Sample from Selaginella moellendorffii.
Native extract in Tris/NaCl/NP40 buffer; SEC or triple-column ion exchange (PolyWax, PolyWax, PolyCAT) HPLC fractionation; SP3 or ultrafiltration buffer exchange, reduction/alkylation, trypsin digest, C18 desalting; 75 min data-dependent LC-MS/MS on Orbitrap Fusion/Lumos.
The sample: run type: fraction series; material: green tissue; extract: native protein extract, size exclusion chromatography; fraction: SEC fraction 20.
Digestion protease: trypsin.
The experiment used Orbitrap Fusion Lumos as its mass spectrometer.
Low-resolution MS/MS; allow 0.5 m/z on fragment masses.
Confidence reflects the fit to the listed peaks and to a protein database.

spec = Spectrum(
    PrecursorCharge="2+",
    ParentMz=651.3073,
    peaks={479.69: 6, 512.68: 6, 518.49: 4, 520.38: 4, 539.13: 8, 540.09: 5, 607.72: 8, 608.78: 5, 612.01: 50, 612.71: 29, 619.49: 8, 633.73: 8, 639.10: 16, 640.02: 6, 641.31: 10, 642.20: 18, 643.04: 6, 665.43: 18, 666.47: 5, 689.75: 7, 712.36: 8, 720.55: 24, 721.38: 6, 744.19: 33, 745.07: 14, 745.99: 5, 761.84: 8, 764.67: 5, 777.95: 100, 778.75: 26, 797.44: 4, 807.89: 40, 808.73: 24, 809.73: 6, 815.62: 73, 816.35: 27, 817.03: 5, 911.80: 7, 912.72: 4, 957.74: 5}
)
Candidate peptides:
  ENM[Oxidation]FVFEIEK - 90%
Mods: oxidation on M3 | Chemical formula: C59H88N12O19S | Monoisotopic mass: 1300.6009 Da | Matched intensity: 6% | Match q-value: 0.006 | Precursor neutral mass: 1300.600 Da | Stretches of unproven order: E1-V5, F6-K10
Interpreted peaks: 642.20 (precursor-H2O++), 665.43 (y5), 666.47 (y5 isotope)